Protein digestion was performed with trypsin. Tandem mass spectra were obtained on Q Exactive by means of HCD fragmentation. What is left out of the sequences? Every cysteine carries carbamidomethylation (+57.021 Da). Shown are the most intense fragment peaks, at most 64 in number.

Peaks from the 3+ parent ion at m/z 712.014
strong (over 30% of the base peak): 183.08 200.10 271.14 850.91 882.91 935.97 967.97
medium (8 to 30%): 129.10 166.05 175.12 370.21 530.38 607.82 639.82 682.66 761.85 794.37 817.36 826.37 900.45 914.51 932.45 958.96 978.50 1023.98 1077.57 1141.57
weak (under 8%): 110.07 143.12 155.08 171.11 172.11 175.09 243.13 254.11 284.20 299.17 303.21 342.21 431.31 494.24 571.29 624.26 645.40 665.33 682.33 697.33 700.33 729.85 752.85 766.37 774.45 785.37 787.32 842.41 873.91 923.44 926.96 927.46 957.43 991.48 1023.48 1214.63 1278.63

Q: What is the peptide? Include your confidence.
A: AQAVLEEDHYGM(+15.99)EDVKKR (confidence 99%)

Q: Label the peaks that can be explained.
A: y1 175.12, y2 303.21, y3 431.31, y4 530.38, y5 645.40, y6 774.45, y8 978.50, y9 1141.57, y9(2+) 571.29, y10 1278.63, y10(2+) 639.82, y11(2+) 697.33, y12(2+) 761.85, y13(2+) 826.37, y14(2+) 882.91, y15(2+) 932.45, y16(2+) 967.97, b2 200.10, b3 271.14, b4 370.21, y8-64 914.51, y9-64 1077.57, y10-64 1214.63, y10-64(2+) 607.82, y11-64(2+) 665.33, y12-64(2+) 729.85, y12-18(2+) 752.85, y13-64(2+) 794.37, y13-18(2+) 817.36, y14-64(2+) 850.91, y14-18(2+) 873.91, y15-64(2+) 900.45, y15-18(2+) 923.44, y16-64(2+) 935.97, y16-18(2+) 958.96, y17-17(2+) 1023.48, b2-17 183.08, b3-17 254.11, a2 172.11, a4 342.21, internal-AV-28 143.12, internal-AV 171.11, internal-LE 243.13, internal-AVL 284.20, internal-QAV 299.17, immonium H 110.07, y17-17(2+) iso1 1023.98

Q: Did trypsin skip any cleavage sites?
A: 2, located after K16 and K17.

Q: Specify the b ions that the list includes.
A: b2, b3 and b4.

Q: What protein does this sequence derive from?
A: Lon protease homolog, mitochondrial (LONP1, P36776), residues 483 to 500.